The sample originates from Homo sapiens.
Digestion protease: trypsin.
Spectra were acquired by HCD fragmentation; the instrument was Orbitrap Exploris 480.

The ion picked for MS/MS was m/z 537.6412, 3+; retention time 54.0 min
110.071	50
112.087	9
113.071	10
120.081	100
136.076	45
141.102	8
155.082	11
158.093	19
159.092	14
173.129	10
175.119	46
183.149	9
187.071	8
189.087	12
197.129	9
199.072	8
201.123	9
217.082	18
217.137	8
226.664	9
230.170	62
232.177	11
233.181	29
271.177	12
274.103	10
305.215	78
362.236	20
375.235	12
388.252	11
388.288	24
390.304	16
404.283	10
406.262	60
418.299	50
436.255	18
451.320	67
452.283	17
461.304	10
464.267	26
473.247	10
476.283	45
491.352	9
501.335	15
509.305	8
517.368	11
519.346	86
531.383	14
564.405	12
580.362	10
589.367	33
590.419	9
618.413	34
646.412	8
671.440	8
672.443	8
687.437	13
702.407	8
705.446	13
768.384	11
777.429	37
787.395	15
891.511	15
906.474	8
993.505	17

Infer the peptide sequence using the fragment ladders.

Charge 3+ and m/z 537.6412 put the neutral mass of the precursor at 1609.902 Da.

y series, read from the C-terminus, starting from water plus a proton (19.018):
y1 175.119: +156.101 = R
y3 375.235: +200.116 = a gap that fits L/I + S, or T + V (order open)
y4 476.283: +101.048 = T
y5 589.367: +113.084 = L/I
y7 777.429: +188.062 = a gap that fits G + M, or S + T (order open)
y8 906.474: +129.045 = E
y9 993.505: +87.031 = S
Beyond the last y ion, up to the whole peptide (MH+): 617.40 = a gap (residues unknown)

b series, read from the N-terminus, starting from a proton (1.007):
b1 406.262: +405.255 = T with the terminal +304.21
b2 519.346: +113.084 = L/I
b3 618.413: +99.067 = V
b4 705.446: +87.033 = S
b? 891.511: +186.065 = a gap that fits W, or A + D, or E + G (order open)

Joining the ladders at b 891.511 and y 777.429: 57.02 = G
Joining the ladders at b 891.511 and y 589.367: 131.04 = M

What the steps support is (+304.21)-TLVSEGMLT[200.116 Da]R; they leave the rest open. Read L as L or I.

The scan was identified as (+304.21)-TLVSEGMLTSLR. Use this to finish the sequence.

200.116 Da is SL, whose residues add up to 200.116.
Whole peptide: calculated 1609.903 Da, measured 1609.902.

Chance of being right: 0.99
Labelled peaks: imm R-NH3 = 112.087; y1-NH3 = 158.093; y1 = 175.119; y2-NH3 = 271.177; int SEG = 274.103; tag ion = 305.215; y3 = 375.235; b1 = 406.262; y4 = 476.283; a2 = 491.352; b2-H2O = 501.335; b2 = 519.346; y5 = 589.367; a3 = 590.419; b3 = 618.413; b4-H2O = 687.437; b4 = 705.446; y7 = 777.429; b6 = 891.511; y8 = 906.474; y9 = 993.505